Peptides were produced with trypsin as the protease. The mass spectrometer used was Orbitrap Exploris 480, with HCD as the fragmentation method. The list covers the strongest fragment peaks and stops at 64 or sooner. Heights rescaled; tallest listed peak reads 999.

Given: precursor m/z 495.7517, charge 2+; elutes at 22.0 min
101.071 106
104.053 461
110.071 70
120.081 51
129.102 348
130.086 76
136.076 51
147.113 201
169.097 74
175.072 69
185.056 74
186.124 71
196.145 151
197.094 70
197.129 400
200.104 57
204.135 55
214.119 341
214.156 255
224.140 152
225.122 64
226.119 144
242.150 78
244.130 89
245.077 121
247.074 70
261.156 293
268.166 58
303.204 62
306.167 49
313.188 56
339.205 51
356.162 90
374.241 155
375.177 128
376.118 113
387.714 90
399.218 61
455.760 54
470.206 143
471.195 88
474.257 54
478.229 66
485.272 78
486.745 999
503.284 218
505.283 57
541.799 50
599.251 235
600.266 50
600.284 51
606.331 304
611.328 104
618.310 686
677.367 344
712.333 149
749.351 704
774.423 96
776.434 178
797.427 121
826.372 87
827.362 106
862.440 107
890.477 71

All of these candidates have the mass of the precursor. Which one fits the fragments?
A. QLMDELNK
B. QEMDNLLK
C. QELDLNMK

A fits best.

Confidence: secure, 99%
Marked peaks:
* 101.071 = a1
* 104.053 = imm(M)
* 129.102 = y1-H2O
* 130.086 = y1-NH3
* 147.113 = y1
* 214.156 = a2
* 224.140 = b2-H2O
* 225.122 = b2-NH3
* 242.150 = b2
* 244.130 = y2-NH3
* 245.077 = internal DE
* 247.074 = internal MD
* 261.156 = y2
* 356.162 = b3-NH3
* 374.241 = y3
* 375.177 = y6²⁺
* 376.118 = internal MDE
* 470.206 = b4-H2O
* 471.195 = b4-NH3
* 485.272 = y4-H2O
* 486.745 = parent-H2O²⁺
* 503.284 = y4
* 599.251 = b5-H2O
* 618.310 = y5
* 712.333 = b6-H2O
* 749.351 = y6
* 826.372 = b7-H2O
* 827.362 = b7-NH3
* 862.440 = y7